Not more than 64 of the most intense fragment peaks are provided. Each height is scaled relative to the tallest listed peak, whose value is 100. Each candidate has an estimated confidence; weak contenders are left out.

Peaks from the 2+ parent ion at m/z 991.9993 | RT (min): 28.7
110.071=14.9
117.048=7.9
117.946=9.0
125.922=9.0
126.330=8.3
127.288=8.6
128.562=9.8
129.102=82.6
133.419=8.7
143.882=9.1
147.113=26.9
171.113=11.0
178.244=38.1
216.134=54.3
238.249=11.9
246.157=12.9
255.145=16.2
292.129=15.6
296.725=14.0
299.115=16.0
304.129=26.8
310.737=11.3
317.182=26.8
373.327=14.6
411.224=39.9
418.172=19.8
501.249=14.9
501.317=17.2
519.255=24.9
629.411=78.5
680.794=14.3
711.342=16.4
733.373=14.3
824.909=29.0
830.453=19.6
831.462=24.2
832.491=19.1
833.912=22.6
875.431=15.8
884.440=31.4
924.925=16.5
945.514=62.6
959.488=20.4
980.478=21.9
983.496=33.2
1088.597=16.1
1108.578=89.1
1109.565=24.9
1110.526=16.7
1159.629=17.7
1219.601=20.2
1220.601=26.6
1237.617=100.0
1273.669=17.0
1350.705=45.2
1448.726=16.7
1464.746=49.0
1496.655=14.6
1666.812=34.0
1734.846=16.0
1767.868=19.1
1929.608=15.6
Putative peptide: SKTW(+15.99)NLEYNSDNRLVK
P(correct): 90%
Modified residues: oxidation on W4; Monoisotopic mass: 1981.9858 Da; Matched intensity: 61%; Bond coverage: 10 of 15; Residues the ladder does not order: S1-K2, S10-D11, N12-V15
Peak annotations: 1237.62 is y10, 1108.58 is y9, 129.10 is y1-H2O, 629.41 is y5, 945.51 is y8, 216.13 is b2, 1464.75 is y12, 1350.71 is y11, 1666.81 is y13, 983.50 is precursor-NH3^2, 884.44 is y14^2, 824.91 is y13-H2O^2, 147.11 is y1, 304.13 is internal-TW(+15.99), 317.18 is b3, 1220.60 is y10-NH3, 519.26 is b4, 831.46 is y7, 833.91 is y13^2, 1219.60 is y10-H2O, 418.17 is internal-TW(+15.99)N, 1767.87 is y14, 875.43 is b7, 501.25 is b4-H2O

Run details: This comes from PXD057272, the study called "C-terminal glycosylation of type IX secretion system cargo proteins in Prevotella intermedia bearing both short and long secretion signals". Origin (species): Prevotella intermedia ATCC 25611 = DSM 20706. Sample details: strain: ATCC 25611; medium: brain-heart infusion and tryptic soy broth with hemin, vitamin K and cysteine; time: 24 h growth. The proteins had been digested by trypsin. Mass spectrometer: Orbitrap Fusion Lumos.